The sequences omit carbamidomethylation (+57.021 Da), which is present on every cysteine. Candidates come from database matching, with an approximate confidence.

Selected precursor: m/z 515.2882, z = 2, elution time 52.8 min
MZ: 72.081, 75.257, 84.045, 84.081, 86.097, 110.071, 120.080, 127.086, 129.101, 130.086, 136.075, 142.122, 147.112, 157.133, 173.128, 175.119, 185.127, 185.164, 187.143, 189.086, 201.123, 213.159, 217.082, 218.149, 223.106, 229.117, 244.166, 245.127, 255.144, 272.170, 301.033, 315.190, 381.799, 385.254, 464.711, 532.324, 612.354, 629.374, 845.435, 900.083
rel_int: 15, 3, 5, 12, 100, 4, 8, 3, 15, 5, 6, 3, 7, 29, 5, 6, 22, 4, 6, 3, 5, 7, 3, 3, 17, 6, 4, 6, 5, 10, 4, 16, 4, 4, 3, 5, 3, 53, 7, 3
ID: IATDPFLPR
Posterior probability: 99%
Elemental formula: C48H76N12O13 | Calculated mass: 1028.5655 Da | Precursor error: -3.5 ppm | Backbone bonds with an ion: 6 of 8 | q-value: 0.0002 | Protein match: Lipoprotein (NITMOv2_0999, A0A0K2G8Z2) | Position in protein: 44-52 | Protein's organism: Nitrospira moscoviensis | Observed mass: 1028.562 Da | Order taken from the database: I1-A2, T3-D4
Peak annotations: 86.10 -> L/I immonium | 120.08 -> F immonium | 157.13 -> a2 | 175.12 -> y1 | 185.13 -> b2 | 189.09 -> int. TD-CO | 217.08 -> int. TD | 245.13 -> int. PF | 255.14 -> y2-NH3 | 272.17 -> y2 | 315.19 -> y5^2+ | 385.25 -> y3 | 532.32 -> y4 | 629.37 -> y5

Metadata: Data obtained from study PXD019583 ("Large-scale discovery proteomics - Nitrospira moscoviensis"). The sample originates from Nitrospira moscoviensis. The sample: run type: fraction series; strain: M-1; genome: NZ_CP011801.1; material: cells; medium: NOB mineral salts medium with nitrite; setting: membrane bioreactor, steady state; extract: soluble protein fraction, high pH reversed-phase fractionated; fraction: high pH fraction 5. For digestion, trypsin was used. Spectrometer: Q Exactive.